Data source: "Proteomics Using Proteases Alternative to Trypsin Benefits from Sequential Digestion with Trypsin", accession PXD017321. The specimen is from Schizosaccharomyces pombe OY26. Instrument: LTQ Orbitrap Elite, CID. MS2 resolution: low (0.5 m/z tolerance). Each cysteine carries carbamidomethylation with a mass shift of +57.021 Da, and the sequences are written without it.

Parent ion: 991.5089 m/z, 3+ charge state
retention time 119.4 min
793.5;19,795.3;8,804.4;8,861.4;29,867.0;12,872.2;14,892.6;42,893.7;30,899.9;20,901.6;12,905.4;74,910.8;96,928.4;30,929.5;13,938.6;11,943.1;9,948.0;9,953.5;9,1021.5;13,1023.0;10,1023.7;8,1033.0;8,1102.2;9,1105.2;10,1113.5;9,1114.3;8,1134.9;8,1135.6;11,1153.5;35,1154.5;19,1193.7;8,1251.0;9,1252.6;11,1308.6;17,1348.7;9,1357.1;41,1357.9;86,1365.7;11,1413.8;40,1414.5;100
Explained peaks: 1153.5 = y9, 1252.6 = y10 +V, 1365.7 = y11 +L, 953.5 = y24+++, 928.4 = b8, 804.4 = b14++, 910.8 = b16++ +LV, 1113.5 = b19++ +ENY, 1193.7 = b20++ +C, 1251.0 = b21++ +N, 1357.1 = b23++ +NV, 905.4 = b23+++, 1413.8 = b24++ +I, 901.6 = b16-H2O++, 1023.0 = y17++ or b18-H2O++, 929.5 = b8 isotope, 1154.5 = y9 isotope
Peptide matches: {"DFSYKSSIPIDKLLLVENYCNNVIQ": "probable, 90%"}
Modifications: only the fixed ones; Formula: C134H210N32O42S; Intensity explained: 47%; Backbone bonds with an ion: 10 of 24; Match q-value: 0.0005; Source protein: Alanine--tRNA ligase (ala1, O13914); Stretches of unproven order: F2-I8, P9-L14, E17-Y19, N22-V23